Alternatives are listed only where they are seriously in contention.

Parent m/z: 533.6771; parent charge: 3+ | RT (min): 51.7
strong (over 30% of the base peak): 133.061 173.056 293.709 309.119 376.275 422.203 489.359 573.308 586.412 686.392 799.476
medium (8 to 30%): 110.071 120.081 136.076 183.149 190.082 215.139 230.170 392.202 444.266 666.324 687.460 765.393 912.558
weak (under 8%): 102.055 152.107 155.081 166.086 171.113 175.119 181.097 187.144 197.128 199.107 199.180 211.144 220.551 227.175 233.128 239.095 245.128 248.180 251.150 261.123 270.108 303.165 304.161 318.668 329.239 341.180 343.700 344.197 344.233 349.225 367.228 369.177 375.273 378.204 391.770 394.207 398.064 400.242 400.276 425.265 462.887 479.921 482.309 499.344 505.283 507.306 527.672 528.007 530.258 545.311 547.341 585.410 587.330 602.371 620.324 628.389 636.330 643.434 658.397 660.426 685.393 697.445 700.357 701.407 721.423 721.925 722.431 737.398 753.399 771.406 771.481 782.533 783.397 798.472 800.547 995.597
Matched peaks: 376.275 = y1+ +K(+229.16) | 489.359 = y2+ +I | 586.412 = y3+ +P | 293.709 = y3++ | 687.460 = y4+ +T | 344.233 = y4++ | 800.547 = y5+ +L | 329.239 = b1+ +(+229.16)-V | 444.266 = b2+ +D | 573.308 = b3+ +E | 686.392 = b4+ +I | 799.476 = b5+ +I | 912.558 = b6+ +L | 782.533 = y5-H2O+ | 391.770 = y5-H2O++ | 995.597 = b7-H2O+ | 545.311 = a3+ | 658.397 = a4+ | 771.481 = a5+ | 527.672 = precursor-H2O+++ | 171.113 = internal TP-CO | 181.097 = internal TP-H2O | 183.149 = internal PI-CO | 187.144 = internal LT-CO | 197.128 = internal LT-H2O | 199.107 = internal TP | 199.180 = internal II-CO | 211.144 = internal PI | 215.139 = internal LT | 227.175 = internal II | 102.055 = E immonium | 230.170 = tag ion | 528.007 = precursor-H2O+++ isotope
Possible sequences:
- (+229.16)-VDEIILTPIK(+229.16) (prob. 0.99)
PTMs: a TMT 6/10/11-plex tag on the N-terminus and a TMT 6/10/11-plex tag on K10
Explained intensity: 57%
Bonds covered: 9 of 9
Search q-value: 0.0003
Source protein: ABC transporter substrate-binding protein (DQK91_19555, A0A6P1ZEQ2)
Location: 219-228
Neutral mass: 1598.009 Da
Specificity: one end was not made by the enzyme
Order not fixed by the main ion series: none

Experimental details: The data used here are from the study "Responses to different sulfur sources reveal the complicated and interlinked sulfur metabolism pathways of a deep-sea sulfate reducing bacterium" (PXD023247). Sample origin: Oceanidesulfovibrio marinus. Sample details: run type: fraction series; strain: CS1; material: cells. The digesting enzyme was trypsin. MS/MS on Q Exactive Plus, fragmentation by HCD.